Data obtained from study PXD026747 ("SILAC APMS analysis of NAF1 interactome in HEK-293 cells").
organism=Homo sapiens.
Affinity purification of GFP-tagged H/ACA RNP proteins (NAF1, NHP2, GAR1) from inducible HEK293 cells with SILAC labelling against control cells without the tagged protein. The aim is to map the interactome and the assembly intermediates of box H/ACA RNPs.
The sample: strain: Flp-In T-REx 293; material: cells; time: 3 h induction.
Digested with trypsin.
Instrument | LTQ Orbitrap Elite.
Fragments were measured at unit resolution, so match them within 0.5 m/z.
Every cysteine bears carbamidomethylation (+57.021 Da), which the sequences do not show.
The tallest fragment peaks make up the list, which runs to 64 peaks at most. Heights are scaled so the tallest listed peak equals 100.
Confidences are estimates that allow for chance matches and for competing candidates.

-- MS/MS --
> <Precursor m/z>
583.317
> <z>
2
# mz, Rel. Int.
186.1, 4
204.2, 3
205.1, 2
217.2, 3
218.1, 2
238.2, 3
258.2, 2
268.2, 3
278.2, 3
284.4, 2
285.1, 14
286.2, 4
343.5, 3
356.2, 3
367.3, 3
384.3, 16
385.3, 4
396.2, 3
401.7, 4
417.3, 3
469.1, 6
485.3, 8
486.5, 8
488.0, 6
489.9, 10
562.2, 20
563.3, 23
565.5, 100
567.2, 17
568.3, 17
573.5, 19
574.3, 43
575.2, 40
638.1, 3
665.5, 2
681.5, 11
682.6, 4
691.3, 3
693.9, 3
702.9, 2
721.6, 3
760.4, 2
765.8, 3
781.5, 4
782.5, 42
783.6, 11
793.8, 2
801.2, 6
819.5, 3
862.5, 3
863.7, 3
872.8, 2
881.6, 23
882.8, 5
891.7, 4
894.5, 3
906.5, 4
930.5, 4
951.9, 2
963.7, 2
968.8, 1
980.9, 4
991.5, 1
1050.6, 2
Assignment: ANVVTTPSTNR(+6)
Chance of being right: 0.99
Modified residues: a heavy SILAC label on R11 | Matched intensity: 42% | Cleavages seen: 5 of 10 | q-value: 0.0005 | Source protein: Ankyrin repeat and KH domain-containing protein 1 (ANKHD1, Q8IWZ3) | Residues: 1533-1543
Peak annotations: 186.1 b2, 268.2 b3-NH3, 278.2 y2-NH3, 285.1 b3, 356.2 a4, 367.3 b4-NH3, 384.3 b4, 385.3 b4 M+1, 396.2 y3, 485.3 b5, 563.3 y5-NH3, 568.3 b6-H2O, 574.3 parent-H2O(2+), 681.5 y6, 682.6 y6 M+1, 782.5 y7, 783.6 y7 M+1, 881.6 y8, 882.8 y8 M+1